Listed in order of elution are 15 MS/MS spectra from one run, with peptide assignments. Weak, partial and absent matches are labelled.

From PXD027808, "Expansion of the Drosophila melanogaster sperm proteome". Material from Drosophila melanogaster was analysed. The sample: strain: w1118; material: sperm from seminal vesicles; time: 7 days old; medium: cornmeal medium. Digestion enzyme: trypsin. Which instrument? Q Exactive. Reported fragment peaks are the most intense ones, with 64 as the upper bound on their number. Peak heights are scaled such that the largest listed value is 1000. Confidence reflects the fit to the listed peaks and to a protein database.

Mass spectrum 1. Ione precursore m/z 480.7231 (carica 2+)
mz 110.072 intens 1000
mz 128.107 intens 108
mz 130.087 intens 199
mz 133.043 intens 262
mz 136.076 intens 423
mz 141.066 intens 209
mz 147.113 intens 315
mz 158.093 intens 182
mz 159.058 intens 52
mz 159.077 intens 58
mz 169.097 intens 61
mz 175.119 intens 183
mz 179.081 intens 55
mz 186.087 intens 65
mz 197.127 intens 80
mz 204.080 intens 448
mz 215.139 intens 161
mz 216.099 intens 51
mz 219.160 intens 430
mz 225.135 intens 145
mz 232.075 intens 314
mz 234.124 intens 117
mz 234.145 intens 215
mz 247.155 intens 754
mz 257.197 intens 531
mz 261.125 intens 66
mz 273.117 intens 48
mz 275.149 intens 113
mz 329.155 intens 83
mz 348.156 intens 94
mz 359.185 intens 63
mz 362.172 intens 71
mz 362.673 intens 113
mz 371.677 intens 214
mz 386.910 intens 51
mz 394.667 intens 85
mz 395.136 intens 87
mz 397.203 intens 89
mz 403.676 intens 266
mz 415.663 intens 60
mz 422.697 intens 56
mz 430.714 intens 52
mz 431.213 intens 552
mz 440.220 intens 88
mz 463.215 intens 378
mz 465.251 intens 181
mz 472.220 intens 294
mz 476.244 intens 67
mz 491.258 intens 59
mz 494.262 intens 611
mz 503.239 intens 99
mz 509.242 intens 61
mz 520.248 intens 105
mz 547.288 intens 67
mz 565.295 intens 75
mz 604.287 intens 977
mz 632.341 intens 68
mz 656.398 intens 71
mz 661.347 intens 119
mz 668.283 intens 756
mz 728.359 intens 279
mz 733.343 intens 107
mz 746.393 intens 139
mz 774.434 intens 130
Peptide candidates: {"C(+57.02)AYAPYSK via the M+1 peak": "near certain"}
Calculated monoisotopic mass: 958.4219 Da | Matched intensity: 27%
Ions assigned: 147.113 y1, 234.145 y2, 397.203 y3, 494.262 y4, 565.295 y5, 728.359 y6, 232.075 b2, 395.136 b3, 130.087 y1-17, 476.244 y4-18, 547.288 y5-18, 133.043 a1, 204.080 a2, 348.156 internal PYS, 136.076 immonium Y

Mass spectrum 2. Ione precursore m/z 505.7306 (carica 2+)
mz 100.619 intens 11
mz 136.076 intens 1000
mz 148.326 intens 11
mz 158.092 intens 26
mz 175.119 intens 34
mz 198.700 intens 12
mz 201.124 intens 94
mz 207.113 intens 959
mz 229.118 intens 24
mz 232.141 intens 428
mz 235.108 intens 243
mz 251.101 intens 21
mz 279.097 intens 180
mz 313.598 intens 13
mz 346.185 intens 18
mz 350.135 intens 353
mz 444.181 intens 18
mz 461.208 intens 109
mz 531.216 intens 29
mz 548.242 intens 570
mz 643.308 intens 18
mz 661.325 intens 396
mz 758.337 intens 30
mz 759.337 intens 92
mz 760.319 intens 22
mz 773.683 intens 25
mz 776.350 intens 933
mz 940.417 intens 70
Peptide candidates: {"AYDLSNN(+0.98)GR": "very likely"}
Calculated monoisotopic mass: 1009.4465 Da | Mass error: +0.2 ppm | Matched intensity: 95%
Ions assigned: 175.119 y1, 232.141 y2, 461.208 y4, 548.242 y5, 661.325 y6, 776.350 y7, 235.108 b2, 350.135 b3, 158.092 y1-17, 444.181 y4-17, 531.216 y5-17, 643.308 y6-18, 758.337 y7-18, 207.113 a2, 201.124 internal LS, 229.118 internal DL, 251.101 internal YD-28, 279.097 internal YD, 136.076 immonium Y

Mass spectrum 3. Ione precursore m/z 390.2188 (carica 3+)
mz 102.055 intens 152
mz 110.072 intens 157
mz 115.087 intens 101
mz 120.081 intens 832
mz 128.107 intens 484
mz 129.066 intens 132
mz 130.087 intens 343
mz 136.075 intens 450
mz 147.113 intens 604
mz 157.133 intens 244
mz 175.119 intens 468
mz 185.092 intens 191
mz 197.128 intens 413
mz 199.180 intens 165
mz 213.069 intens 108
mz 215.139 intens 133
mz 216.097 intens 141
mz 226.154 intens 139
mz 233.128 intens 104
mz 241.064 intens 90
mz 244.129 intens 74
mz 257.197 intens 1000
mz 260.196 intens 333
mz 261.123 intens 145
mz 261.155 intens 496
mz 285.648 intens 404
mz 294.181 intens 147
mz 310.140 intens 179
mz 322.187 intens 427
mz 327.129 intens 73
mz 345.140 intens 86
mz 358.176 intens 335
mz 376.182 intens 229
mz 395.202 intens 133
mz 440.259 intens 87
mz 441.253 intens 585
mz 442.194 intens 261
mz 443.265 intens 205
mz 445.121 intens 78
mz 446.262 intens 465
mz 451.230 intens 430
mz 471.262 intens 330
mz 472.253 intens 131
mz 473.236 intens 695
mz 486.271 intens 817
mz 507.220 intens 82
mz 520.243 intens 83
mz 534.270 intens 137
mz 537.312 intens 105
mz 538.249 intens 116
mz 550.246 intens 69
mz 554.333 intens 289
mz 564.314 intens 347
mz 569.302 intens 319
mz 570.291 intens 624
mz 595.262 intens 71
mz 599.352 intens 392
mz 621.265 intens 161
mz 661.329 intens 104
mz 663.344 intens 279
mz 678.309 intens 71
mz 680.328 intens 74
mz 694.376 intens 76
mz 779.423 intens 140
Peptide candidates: {"KPPYIPPN(+0.98)NK": "very likely"}
Calculated monoisotopic mass: 1167.6288 Da | Mass error: +4.9 ppm | Matched intensity: 37%
Ions assigned: 147.113 y1, 261.155 y2, 376.182 y3, 473.236 y4, 570.291 y5, 285.648 y5(2+), 472.253 y8(2+), 226.154 b2, 486.271 b4, 599.352 b5, 130.087 y1-17, 244.129 y2-17, 310.140 internal PPN(+0.98), 327.129 internal PN(+0.98)N, 358.176 internal PPY, 471.262 internal PPYI, 136.075 immonium Y

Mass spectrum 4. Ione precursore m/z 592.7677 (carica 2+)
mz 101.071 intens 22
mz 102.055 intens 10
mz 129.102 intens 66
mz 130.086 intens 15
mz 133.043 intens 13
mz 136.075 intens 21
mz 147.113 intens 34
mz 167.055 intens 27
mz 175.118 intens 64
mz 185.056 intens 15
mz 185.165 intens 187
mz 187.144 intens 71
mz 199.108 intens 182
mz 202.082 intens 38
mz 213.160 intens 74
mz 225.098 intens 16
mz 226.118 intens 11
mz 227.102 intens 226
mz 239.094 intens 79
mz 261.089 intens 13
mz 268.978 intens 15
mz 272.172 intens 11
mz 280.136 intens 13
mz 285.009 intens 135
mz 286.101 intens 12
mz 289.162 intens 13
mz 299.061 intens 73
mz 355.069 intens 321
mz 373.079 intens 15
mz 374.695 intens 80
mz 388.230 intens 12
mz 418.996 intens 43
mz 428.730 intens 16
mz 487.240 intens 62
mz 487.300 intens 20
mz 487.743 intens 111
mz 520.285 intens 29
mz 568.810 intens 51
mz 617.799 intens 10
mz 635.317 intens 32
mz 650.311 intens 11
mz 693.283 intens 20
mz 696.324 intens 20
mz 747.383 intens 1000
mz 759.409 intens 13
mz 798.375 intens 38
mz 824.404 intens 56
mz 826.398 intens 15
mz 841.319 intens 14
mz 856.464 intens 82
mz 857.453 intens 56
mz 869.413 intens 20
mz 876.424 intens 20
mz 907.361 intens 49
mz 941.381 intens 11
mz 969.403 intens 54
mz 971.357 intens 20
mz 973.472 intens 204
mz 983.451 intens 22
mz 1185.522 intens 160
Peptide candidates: {"NSNAYN(+0.98)FTPR": "very likely"}
Calculated monoisotopic mass: 1183.5258 Da | Mass error: -4.2 ppm | Matched intensity: 7%
Ions assigned: 175.118 y1, 272.172 y2, 520.285 y4, 635.317 y5, 798.375 y6, 869.413 y7, 983.451 y8, 202.082 b2, 185.056 b2-17, 136.075 immonium Y

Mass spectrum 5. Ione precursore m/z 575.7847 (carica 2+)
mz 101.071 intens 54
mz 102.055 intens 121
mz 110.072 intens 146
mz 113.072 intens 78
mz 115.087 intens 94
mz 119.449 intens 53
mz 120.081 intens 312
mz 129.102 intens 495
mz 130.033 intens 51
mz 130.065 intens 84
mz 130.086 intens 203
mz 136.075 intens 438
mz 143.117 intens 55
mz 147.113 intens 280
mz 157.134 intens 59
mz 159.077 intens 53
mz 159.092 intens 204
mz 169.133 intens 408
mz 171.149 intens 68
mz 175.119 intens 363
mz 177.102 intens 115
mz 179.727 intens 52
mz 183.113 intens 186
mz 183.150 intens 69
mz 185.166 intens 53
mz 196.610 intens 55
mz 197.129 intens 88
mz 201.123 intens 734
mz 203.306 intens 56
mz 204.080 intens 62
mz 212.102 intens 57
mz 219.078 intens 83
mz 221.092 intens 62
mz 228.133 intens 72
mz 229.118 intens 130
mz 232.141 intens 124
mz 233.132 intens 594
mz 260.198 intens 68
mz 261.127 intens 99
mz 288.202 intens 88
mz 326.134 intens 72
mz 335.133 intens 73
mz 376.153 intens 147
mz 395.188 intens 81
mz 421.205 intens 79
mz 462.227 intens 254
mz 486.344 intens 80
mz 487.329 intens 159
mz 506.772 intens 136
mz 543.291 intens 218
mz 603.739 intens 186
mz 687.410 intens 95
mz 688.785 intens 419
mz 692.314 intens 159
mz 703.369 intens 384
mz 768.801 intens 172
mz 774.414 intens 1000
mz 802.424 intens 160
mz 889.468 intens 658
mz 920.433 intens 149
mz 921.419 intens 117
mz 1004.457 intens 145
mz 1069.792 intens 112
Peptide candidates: {"DLM(+15.99)AQITEGR via the M+1 peak": "near certain"}
Calculated monoisotopic mass: 1148.5496 Da | Matched intensity: 29%
Ions assigned: 175.119 y1, 232.141 y2, 462.227 y4, 703.369 y6, 774.414 y7, 229.118 b2, 376.153 b3, 201.123 a2, 101.071 immonium Q, 102.055 immonium E

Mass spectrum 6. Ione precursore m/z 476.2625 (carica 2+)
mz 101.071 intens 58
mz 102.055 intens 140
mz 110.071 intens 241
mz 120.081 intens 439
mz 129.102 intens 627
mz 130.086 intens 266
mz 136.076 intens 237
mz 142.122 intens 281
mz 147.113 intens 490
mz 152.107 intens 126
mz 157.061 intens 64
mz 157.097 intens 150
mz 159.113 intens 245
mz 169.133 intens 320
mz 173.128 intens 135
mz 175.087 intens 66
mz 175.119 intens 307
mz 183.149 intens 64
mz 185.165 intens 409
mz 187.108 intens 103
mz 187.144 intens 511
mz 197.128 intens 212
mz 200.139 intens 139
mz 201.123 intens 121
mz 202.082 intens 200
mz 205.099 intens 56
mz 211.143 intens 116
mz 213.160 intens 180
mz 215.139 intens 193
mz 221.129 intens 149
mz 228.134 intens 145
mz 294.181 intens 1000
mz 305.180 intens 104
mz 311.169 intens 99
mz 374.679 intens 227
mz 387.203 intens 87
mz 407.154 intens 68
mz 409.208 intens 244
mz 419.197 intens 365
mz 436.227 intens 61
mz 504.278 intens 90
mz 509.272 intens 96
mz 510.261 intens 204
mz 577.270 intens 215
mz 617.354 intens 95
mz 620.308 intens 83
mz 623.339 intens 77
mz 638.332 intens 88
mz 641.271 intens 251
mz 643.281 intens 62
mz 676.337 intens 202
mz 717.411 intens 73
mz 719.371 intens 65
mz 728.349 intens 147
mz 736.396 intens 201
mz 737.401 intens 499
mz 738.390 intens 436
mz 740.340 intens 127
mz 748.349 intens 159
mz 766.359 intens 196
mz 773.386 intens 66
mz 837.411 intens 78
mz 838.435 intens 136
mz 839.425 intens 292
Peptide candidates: {"LTNLTN(+0.98)FK": "near certain"}
Calculated monoisotopic mass: 950.5073 Da | Mass error: +3.3 ppm | Matched intensity: 34%
Ions assigned: 147.113 y1, 294.181 y2, 409.208 y3, 623.339 y5, 838.435 y7, 215.139 b2, 129.102 y1-18, 130.086 y1-17, 719.371 y6-18, 197.128 b2-18, 311.169 b3-18, 187.144 a2, 120.081 immonium F

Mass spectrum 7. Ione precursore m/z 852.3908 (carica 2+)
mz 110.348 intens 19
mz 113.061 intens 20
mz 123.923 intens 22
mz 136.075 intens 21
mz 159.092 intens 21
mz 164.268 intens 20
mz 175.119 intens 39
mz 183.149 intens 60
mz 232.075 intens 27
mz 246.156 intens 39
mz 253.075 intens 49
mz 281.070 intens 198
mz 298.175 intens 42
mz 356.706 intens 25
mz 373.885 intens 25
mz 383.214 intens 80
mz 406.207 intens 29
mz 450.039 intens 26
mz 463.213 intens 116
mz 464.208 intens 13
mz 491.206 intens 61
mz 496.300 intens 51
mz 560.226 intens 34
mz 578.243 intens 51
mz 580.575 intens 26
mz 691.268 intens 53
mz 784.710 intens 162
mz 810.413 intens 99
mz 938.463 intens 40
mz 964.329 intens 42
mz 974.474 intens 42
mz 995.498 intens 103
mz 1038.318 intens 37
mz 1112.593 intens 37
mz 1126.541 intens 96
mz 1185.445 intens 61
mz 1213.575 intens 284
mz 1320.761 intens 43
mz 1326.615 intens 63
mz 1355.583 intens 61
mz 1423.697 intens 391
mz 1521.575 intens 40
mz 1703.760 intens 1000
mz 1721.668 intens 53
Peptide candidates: {"C(+39.99)HPISMGQGQEIHAR": "likely"}
Ions assigned: 175.119 y1, 246.156 y2, 383.214 y3, 496.300 y4, 810.413 y7, 995.498 y9, 1126.541 y10, 1213.575 y11, 1423.697 y13, 281.070 b2, 491.206 b4, 578.243 b5, 560.226 b5-18, 691.268 b6-18, 253.075 a2, 463.213 a4, 1703.760 p, 298.175 internal PIS

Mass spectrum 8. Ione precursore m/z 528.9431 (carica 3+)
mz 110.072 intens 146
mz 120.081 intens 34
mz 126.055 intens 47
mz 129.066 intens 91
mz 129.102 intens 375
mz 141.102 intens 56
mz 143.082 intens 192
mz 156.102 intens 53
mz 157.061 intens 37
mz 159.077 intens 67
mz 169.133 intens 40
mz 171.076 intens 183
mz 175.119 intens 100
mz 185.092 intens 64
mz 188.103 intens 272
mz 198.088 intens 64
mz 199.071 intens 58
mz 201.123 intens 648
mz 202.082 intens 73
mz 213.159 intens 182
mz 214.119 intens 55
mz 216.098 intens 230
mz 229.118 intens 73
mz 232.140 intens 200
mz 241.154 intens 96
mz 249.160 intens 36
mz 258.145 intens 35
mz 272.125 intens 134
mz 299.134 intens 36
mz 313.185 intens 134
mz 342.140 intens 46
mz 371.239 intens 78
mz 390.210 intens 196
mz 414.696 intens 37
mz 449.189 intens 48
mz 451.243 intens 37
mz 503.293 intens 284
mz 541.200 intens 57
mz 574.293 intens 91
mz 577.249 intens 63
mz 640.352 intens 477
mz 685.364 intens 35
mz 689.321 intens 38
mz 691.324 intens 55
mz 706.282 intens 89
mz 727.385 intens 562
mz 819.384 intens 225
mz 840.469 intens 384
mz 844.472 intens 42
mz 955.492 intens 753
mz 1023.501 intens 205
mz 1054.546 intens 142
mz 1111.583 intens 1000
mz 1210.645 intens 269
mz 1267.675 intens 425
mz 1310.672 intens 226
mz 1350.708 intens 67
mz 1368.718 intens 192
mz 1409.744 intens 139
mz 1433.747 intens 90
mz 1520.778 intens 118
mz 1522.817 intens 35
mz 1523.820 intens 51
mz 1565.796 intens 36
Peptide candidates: {"NTTGVGVDLSHINTR via the M+1 peak": "near certain"}
Calculated monoisotopic mass: 1582.8063 Da | Matched intensity: 64%
Ions assigned: 175.119 y1, 390.210 y3, 503.293 y4, 640.352 y5, 727.385 y6, 840.469 y7, 955.492 y8, 1111.583 y10, 1210.645 y11, 1267.675 y12, 1368.718 y13, 216.098 b2, 1350.708 y13-18, 198.088 b2-18, 199.071 b2-17, 299.134 b3-18, 188.103 a2, 159.077 internal TG, 201.123 internal LS, 214.119 internal GVG, 229.118 internal DL, 258.145 internal TGV, 272.125 internal GVD, 313.185 internal GVGV, 110.072 immonium H

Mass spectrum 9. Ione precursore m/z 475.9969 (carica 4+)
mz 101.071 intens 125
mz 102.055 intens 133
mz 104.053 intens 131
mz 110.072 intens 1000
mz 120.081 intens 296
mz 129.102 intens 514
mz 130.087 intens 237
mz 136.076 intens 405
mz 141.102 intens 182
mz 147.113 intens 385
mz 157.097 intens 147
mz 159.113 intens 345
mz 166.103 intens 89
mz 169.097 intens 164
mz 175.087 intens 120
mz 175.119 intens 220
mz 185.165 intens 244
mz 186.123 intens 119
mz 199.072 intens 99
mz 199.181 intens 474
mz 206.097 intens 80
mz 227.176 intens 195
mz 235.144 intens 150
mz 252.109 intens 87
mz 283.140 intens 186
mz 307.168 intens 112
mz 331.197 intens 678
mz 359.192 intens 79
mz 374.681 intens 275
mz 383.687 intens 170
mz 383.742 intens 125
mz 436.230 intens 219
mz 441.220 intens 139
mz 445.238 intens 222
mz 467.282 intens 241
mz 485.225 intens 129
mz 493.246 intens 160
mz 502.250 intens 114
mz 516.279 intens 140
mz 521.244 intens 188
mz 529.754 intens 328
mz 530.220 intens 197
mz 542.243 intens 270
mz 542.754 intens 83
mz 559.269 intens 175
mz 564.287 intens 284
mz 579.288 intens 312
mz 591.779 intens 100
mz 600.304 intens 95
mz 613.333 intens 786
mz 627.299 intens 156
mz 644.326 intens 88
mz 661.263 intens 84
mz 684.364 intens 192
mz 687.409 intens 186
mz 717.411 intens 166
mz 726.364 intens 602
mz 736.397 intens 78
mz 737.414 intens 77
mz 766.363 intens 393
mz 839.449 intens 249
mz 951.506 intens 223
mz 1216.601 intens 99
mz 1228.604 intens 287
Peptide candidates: {"NETHTGLLHNVAPANPSK via the M+1 peak": "very likely"}
Calculated monoisotopic mass: 1898.9599 Da | Matched intensity: 38%
Ions assigned: 147.113 y1, 331.197 y3, 166.103 y3(2+), 445.238 y4, 516.279 y5, 613.333 y6, 307.168 y6(2+), 684.364 y7, 502.250 b9(2+), 559.269 b10(2+), 1216.601 b11, 644.326 b12(2+), 129.102 y1-18, 130.087 y1-17, 157.097 y3-18(2+), 493.246 b9-18(2+), 600.304 b11-17(2+), 283.140 internal PAN, 102.055 immonium E, 110.072 immonium H

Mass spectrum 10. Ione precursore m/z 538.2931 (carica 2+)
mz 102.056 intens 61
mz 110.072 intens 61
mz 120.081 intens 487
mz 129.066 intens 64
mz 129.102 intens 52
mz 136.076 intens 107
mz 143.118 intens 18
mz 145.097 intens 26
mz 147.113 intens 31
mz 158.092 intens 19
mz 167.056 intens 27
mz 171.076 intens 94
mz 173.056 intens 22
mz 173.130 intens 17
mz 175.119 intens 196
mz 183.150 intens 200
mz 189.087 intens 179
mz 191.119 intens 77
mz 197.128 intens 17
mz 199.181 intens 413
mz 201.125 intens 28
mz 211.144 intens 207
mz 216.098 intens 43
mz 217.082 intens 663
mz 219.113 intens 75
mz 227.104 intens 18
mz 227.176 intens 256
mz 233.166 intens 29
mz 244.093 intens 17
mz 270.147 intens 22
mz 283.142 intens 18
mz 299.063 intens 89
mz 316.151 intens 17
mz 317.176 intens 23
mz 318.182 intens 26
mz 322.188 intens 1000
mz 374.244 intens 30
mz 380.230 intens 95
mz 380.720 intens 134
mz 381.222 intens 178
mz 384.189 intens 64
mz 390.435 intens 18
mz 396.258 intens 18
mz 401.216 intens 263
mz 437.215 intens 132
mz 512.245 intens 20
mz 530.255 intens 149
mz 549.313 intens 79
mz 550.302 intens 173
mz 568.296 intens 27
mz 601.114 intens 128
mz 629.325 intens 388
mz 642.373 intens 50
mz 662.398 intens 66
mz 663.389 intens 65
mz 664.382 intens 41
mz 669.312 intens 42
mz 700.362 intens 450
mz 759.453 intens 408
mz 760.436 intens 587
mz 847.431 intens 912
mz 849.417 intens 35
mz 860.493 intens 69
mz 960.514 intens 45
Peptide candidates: {"TDVPLIN(+0.98)FR": "near certain"}
Calculated monoisotopic mass: 1074.5710 Da | Mass error: +0.6 ppm | Matched intensity: 39%
Ions assigned: 175.119 y1, 322.188 y2, 437.215 y3, 550.302 y4, 663.389 y5, 760.436 y6, 380.720 y6(2+), 217.082 b2, 316.151 b3, 158.092 y1-17, 189.087 a2, 120.081 immonium F

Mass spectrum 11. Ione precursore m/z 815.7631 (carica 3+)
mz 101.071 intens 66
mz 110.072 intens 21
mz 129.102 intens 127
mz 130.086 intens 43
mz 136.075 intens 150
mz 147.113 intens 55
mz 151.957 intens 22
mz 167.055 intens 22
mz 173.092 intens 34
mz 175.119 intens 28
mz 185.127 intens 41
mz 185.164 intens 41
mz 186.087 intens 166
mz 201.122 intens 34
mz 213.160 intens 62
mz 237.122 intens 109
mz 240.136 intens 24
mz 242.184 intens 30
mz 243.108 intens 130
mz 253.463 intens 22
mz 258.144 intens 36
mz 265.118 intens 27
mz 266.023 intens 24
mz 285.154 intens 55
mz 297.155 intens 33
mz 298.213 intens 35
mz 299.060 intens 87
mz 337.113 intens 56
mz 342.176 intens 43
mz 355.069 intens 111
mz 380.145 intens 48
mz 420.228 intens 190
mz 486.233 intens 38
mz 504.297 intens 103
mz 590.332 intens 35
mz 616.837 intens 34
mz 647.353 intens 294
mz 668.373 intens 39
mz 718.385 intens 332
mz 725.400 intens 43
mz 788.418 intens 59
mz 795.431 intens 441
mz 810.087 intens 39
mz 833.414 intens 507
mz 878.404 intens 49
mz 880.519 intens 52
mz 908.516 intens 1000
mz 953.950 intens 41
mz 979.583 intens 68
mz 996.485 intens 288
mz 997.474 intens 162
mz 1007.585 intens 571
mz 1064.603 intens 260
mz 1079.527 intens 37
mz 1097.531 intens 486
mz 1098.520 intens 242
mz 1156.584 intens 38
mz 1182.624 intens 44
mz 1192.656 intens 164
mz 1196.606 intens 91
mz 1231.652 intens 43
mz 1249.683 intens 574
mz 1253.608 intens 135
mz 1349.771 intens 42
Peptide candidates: {"AEERPIVLVGQGVTYDAGGLC(+57.02)LK": "near certain"}
Calculated monoisotopic mass: 2444.2733 Da | Mass error: -2.4 ppm | Matched intensity: 84% | Cleavage: one end was not made by the enzyme
Ions assigned: 147.113 y1, 420.228 y3, 590.332 y5, 647.353 y6, 718.385 y7, 833.414 y8, 996.485 y9, 1097.531 y10, 1196.606 y11, 1253.608 y12, 486.233 b4, 795.431 b7, 908.516 b8, 1007.585 b9, 504.297 b9(2+), 1064.603 b10, 1192.656 b11, 1249.683 b12, 725.400 b14(2+), 129.102 y1-18, 130.086 y1-17, 242.184 y2-18, 1079.527 y10-18, 616.837 b12-17(2+), 173.092 a2, 880.519 a8, 810.087 p-17(3+), 185.164 internal IV-28, 186.087 internal GQ, 201.122 internal VT, 213.160 internal IV, 237.122 internal TY-28, 243.108 internal GQG, 258.144 internal GVT, 265.118 internal TY, 285.154 internal VGQ, 342.176 internal VGQG, 380.145 internal TYD, 101.071 immonium Q, 136.075 immonium Y

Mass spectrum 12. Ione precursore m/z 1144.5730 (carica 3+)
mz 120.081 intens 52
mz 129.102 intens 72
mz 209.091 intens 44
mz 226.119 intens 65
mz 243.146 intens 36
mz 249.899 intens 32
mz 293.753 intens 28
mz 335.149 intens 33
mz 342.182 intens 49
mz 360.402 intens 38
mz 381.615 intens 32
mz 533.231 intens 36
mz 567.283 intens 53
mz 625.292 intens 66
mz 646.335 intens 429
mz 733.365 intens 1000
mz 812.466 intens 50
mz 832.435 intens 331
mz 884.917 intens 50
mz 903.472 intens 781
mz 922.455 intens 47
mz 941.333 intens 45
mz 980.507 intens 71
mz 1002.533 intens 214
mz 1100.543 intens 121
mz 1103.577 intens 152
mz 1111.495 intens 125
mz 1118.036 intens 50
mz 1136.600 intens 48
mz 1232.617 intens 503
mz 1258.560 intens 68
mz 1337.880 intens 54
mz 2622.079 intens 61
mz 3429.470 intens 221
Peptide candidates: {"NKPPFPADIGVFGC(+57.02)PSTVTN(+0.98)VETVAVSPTIC(+57.02)R": "toss-up", "NKPPFPADIGVFGC(+57.02)PSTVTNVETVAVSPTIC(+57.02)R via the M+1 peak": "long shot"}
Deamidation and a 13C precursor both add about 1 Da.
Ions assigned under the best match: 335.149 y2, 646.335 y5, 733.365 y6, 832.435 y7, 903.472 y8, 1002.533 y9, 1103.577 y10, 1232.617 y11, 243.146 b2, 980.507 b9, 1136.600 b11, 1100.543 b21(2+), 226.119 b2-17, 567.283 b5-17, 884.917 b17-17(2+), 342.182 internal PPF, 625.292 internal PPFPAD, 120.081 immonium F

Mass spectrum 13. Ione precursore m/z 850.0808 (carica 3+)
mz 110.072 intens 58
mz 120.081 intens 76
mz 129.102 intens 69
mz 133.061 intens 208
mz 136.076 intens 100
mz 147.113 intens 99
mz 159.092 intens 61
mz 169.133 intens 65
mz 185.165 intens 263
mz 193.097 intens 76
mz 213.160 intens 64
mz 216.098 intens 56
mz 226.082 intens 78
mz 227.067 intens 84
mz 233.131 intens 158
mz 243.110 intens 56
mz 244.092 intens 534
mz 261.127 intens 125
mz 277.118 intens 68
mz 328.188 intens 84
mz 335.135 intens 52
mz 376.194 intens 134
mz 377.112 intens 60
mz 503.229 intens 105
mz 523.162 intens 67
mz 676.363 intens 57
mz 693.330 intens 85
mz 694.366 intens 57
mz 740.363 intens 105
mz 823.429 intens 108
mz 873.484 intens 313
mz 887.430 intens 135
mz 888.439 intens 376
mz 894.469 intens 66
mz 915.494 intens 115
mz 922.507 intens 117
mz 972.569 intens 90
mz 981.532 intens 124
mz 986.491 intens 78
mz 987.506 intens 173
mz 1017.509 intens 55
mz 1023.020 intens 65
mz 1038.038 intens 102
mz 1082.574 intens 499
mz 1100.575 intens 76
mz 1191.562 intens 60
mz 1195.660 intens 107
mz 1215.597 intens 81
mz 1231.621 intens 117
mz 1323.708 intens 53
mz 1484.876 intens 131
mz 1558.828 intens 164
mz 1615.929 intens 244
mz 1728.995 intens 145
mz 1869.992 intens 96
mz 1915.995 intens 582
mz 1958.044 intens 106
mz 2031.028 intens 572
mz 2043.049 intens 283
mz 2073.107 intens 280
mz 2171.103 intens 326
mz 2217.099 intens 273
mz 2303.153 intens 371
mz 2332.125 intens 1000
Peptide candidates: {"DQMEGDYSGIEHLVVPGVMQTIK via the M+2 peak": "toss-up"}
Ions assigned: 147.113 y1, 873.484 y8, 2043.049 y19, 2303.153 y21, 244.092 b2, 129.102 y1-18, 226.082 b2-18, 227.067 b2-17, 1191.562 b22-18(2+), 216.098 a2, 110.072 immonium H, 136.076 immonium Y

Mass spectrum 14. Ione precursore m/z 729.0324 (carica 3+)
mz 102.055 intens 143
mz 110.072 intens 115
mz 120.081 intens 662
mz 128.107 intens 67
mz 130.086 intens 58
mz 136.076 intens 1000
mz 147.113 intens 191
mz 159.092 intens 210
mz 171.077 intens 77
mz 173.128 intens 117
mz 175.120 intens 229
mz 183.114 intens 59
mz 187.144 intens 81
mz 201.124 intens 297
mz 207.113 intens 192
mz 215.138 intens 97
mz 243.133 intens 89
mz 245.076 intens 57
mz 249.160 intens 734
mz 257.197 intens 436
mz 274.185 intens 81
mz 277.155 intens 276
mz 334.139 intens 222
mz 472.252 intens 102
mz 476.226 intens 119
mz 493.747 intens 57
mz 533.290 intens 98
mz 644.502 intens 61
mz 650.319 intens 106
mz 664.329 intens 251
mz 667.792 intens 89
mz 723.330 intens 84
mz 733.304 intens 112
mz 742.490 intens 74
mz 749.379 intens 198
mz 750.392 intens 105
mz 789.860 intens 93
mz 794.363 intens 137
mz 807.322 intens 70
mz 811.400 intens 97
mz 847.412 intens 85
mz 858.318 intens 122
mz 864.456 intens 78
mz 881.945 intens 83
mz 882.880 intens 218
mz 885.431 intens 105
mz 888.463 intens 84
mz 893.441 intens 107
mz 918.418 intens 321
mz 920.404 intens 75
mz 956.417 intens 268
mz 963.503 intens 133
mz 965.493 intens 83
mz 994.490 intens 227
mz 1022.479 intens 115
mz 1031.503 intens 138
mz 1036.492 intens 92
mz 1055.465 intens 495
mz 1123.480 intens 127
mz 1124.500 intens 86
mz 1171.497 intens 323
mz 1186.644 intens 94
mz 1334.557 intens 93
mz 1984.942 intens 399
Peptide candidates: {"LSSAGDNVLEDVTLVM(+15.99)NLEK plus a sodium ion in place of a proton (+21.982 Da), site not determined": "toss-up"}
Ions assigned: 147.113 y1, 650.319 y5, 749.379 y6, 963.503 y8, 885.431 y15(2+), 1984.942 y18, 1036.492 y19(2+), 201.124 b2, 1123.480 b11, 130.086 y1-17, 183.114 b2-18, 173.128 a2, 102.055 immonium E

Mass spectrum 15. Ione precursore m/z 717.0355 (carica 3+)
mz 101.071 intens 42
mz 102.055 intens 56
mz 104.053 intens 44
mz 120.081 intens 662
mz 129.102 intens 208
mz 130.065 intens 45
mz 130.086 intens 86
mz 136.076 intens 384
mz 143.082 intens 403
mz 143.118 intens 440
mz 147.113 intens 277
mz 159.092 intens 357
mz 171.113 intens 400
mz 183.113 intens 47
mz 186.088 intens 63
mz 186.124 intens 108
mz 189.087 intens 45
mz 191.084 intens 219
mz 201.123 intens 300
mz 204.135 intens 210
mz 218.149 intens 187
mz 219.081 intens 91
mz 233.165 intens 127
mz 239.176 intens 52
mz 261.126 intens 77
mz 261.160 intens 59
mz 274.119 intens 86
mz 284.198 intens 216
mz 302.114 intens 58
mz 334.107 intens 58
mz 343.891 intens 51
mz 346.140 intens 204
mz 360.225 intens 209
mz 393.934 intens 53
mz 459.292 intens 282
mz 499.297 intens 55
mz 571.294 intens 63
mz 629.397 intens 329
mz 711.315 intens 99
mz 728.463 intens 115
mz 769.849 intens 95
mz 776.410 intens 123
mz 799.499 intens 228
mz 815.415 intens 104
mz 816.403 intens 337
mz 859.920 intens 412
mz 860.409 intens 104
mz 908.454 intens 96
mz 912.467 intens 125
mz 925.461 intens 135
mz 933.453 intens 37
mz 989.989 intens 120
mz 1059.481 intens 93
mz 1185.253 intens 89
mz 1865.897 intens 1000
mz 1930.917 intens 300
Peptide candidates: {"GLLFSGFEGEYQAVAVVGVGK plus a sodium ion in place of a proton (+21.982 Da), site not determined": "very likely"}
Ions assigned: 147.113 y1, 204.135 y2, 360.225 y4, 459.292 y5, 629.397 y7, 728.463 y8, 799.499 y9, 816.403 y16(2+), 859.920 y17(2+), 1865.897 y18, 933.453 y18(2+), 989.989 y19(2+), 171.113 b2, 284.198 b3, 908.454 b9, 1059.481 b10, 129.102 y1-18, 130.086 y1-17, 186.124 y2-18, 143.118 a2, 233.165 internal LF-28, 261.160 internal LF, 101.071 immonium Q, 102.055 immonium E, 120.081 immonium F, 136.076 immonium Y